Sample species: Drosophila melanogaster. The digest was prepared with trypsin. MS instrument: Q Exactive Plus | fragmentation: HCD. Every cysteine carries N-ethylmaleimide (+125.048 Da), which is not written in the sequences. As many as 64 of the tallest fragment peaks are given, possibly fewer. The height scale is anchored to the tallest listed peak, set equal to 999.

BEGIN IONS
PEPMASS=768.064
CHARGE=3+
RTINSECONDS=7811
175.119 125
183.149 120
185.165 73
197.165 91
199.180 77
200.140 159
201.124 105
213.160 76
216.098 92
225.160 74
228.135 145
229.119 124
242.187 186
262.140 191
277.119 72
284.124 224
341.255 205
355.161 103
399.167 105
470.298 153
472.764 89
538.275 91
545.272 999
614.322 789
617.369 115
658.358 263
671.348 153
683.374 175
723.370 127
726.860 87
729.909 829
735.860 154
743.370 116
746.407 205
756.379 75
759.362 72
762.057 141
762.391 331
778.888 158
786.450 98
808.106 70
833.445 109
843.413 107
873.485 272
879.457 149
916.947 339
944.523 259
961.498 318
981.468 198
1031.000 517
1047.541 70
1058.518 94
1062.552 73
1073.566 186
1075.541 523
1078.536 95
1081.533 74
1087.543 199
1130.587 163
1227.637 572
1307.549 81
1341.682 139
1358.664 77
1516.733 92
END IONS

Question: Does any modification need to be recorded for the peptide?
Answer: No modification to report.

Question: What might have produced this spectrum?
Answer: KIVEFESQNPGEASKLPWDK [very high]

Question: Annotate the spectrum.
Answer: int(IV-CO) = 185.165, int(VE-CO) = 201.124, int(IV) = 213.160, y3-NH3++ = 216.098, b2-NH3 = 225.160, int(VE) = 229.119, b2 = 242.187, y2 = 262.140, int(EF) = 277.119, int(PGE) = 284.124, b3 = 341.255, int(PGEA) = 355.161, int(PWD) = 399.167, b4 = 470.298, y8++ = 472.764, b9++ = 538.275, y4 = 545.272, y11++ = 614.322, b5 = 617.369, y5 = 658.358, y12++ = 671.348, y13-NH3++ = 726.860, b6 = 746.407, precursor-H2O+++ = 762.057, precursor-NH3+++ = 762.391, y14++ = 778.888, y6 = 786.450, b7 = 833.445, y15++ = 843.413, y7 = 873.485, b16++ = 879.457, y16++ = 916.947, y8 = 944.523, b8 = 961.498, y17++ = 981.468, y18++ = 1031.000, a9 = 1047.541, b9-NH3 = 1058.518, y9 = 1073.566, b9 = 1075.541, b19++ = 1078.536, y19++ = 1087.543, y10 = 1130.587, y11 = 1227.637, y12 = 1341.682, b12 = 1358.664, b14 = 1516.733

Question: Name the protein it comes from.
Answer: Tripeptidyl-peptidase 2 (TppII, Q9V6K1), residues 245 to 264.

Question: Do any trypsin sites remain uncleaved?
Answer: 2 left uncut: after K1 and K15.

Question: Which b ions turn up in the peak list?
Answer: b2, b3, b4, b5, b6, b7, b8, b9, b12, b14, b16 and b19.

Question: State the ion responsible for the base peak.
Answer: The annotation at m/z 545.272 is y4, which stands for the last 4 residues (PWDK), charge 1+.